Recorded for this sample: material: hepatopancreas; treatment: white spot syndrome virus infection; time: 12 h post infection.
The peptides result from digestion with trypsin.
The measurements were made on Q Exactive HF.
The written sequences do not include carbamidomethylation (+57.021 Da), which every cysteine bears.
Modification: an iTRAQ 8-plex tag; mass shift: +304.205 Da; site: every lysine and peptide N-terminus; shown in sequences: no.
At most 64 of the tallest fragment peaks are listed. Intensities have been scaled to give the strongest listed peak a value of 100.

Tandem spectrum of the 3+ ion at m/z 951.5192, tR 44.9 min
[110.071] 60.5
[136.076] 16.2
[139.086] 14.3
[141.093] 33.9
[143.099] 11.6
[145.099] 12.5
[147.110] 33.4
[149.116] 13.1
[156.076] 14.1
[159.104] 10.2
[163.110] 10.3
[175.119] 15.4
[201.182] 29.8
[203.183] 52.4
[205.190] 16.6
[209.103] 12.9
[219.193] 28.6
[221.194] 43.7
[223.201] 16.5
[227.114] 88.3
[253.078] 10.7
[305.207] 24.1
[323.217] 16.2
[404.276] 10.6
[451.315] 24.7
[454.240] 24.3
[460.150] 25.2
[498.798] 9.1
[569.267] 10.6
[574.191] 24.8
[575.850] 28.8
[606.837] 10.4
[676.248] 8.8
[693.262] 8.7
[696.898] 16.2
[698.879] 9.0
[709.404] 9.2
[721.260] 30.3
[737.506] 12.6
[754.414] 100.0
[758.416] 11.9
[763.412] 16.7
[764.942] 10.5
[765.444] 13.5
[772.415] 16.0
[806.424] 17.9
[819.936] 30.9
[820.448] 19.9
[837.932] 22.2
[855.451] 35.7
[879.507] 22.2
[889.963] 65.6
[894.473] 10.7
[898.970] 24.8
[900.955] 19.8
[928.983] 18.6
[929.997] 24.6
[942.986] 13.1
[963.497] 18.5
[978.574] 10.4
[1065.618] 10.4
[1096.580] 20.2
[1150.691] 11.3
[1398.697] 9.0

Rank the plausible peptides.
  SGKDESPSFMLSVGLEEK (0.99)

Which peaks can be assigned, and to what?
451.315  y1
498.798  b4++
606.837  b6++
698.879  b8++
709.404  y3
763.412  b9-H2O++
772.415  b9++
837.932  b10++
855.451  y13-H2O++
879.507  y5
894.473  b11++
928.983  y14++
978.574  y6
1065.618  y7

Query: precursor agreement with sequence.
The deviation from the calculated m/z of 951.5208 is -1.7 ppm.

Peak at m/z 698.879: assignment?
Assignment for m/z 698.879: b8++, i.e. the first 8 residues (SGKDESPS), charge 2+.

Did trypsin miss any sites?
1, after K3.

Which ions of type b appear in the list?
b4, b6, b8, b9, b10 and b11.